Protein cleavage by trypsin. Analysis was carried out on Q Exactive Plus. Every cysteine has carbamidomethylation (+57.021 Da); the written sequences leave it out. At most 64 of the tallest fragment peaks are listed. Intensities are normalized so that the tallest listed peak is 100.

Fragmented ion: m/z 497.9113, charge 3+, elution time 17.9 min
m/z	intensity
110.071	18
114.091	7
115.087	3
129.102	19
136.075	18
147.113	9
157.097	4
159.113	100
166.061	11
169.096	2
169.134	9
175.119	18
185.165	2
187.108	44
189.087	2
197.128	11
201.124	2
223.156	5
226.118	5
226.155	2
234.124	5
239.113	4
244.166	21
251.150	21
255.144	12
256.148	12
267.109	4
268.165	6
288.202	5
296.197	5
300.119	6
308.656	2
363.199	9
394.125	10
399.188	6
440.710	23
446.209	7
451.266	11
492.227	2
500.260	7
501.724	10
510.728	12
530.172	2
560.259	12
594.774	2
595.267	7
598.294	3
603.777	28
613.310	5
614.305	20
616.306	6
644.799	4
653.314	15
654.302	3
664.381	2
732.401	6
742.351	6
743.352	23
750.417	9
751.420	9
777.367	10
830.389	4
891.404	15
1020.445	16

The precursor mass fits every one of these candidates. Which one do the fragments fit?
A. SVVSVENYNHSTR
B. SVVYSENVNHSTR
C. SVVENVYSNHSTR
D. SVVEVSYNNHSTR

Option: A; peptide: SVVSVENYNHSTR. b and y ion matches: 13 for A, 7 for B, 7 for C and 9 for D.

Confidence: almost certain, 99%
Peak assignments:
| m/z | ion |
|---|---|
| 159.11 | a2 |
| 187.11 | b2 |
| 603.78 | y10²⁺ |
| 614.31 | y5 |
| 110.07 | imm H |
| 136.08 | imm Y |
| 175.12 | y1 |
| 1020.45 | y8 |
| 891.40 | y7 |
| 653.31 | y11²⁺ |
| 560.26 | y9²⁺ |
| 510.73 | y8²⁺ |
| 777.37 | y6 |
| 501.72 | y8-H2O²⁺ |
| 363.20 | y3 |
| 446.21 | y7²⁺ |
| 595.27 | y10-NH3²⁺ |
| 500.26 | y4 |
| 268.17 | b3-H2O |
| 644.80 | y11-NH3²⁺ |
| 492.23 | parent-NH3³⁺ |
| 189.09 | int ST |
| 169.10 | b2-H2O |
| 594.77 | y10-H2O²⁺ |